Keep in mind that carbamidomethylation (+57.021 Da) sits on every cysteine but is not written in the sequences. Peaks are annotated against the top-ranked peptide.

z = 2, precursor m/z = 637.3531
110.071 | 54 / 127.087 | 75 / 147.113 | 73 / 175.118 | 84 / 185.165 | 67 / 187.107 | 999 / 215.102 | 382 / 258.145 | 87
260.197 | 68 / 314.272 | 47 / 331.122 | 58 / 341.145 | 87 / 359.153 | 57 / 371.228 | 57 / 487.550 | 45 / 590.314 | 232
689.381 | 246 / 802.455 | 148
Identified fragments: 147.113 = y_1 | 260.197 = y_2 | 590.314 = y_5 | 689.381 = y_6 | 215.102 = b_2 | 359.153 = b_4 | 371.228 = y_3-H2O | 341.145 = b_4-H2O | 187.107 = a_2 | 258.145 = internal SGL | 331.122 = internal SNE
Ranking: {"DVSGLIVSNELK": "99%"}
Modifications: none | Chemical formula: C55H96N14O20 | Monoisotopic mass: 1272.6925 Da | Mass error: -0.7 ppm | Intensity explained: 82% | Bonds covered: 6 of 11 | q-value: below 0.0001 | Order not shown by the fragments: D1-V2, S3-G4, S8-E10

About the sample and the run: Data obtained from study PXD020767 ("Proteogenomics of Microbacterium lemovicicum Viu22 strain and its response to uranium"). Organism(s): Microbacterium sp. LEw-1055. Sample conditions: strain: Viu22. Enzymatic digestion was performed using trypsin. For these measurements the instrument was Q Exactive HF.